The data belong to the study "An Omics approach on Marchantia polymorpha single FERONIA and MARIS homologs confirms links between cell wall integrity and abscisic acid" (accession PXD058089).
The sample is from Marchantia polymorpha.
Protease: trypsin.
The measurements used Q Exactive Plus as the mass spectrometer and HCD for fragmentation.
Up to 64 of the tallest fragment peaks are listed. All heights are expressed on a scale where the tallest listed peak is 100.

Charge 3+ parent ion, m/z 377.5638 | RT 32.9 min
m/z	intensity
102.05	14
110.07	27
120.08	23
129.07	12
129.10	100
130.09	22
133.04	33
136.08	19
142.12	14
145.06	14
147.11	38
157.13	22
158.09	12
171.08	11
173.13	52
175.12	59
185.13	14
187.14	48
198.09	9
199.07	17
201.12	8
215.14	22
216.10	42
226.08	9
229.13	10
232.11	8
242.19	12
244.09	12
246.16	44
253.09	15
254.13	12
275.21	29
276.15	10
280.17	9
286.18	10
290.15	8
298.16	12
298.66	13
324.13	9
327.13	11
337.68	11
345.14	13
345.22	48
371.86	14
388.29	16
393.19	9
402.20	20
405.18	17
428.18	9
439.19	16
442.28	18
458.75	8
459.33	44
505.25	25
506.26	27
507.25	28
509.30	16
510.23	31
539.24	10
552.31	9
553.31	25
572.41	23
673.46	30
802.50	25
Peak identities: 147.11 = y1 +K, 275.21 = y2 +K, 388.29 = y3 +L, 459.33 = y4 +A, 572.41 = y5 +I, 673.46 = y6 +T, 802.50 = y7 +E, 509.30 = y9++ +TN, 215.14 = b2 +IT, 129.10 = y1-H2O, 130.09 = y1-NH3, 187.14 = a2, 286.18 = internal TIA, 327.13 = internal TNE-H2O, 345.14 = internal TNE, 102.05 = immonium E
First choice: ITNETIALKK
Conf.: very strong
Molecular formula: C50H91N13O16; Calculated monoisotopic mass: 1129.6707 Da; Precursor mass error: -1.0 ppm; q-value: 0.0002; Observed mass: 1129.670 Da
Probable second peptide in the scan: SVHDALC(+57.02)VAR/3 at m/z 376.53, with 175.12 = y1, 246.16 = y2, 345.22 = y3, 439.19 = b4, 505.25 = y4, 510.23 = b5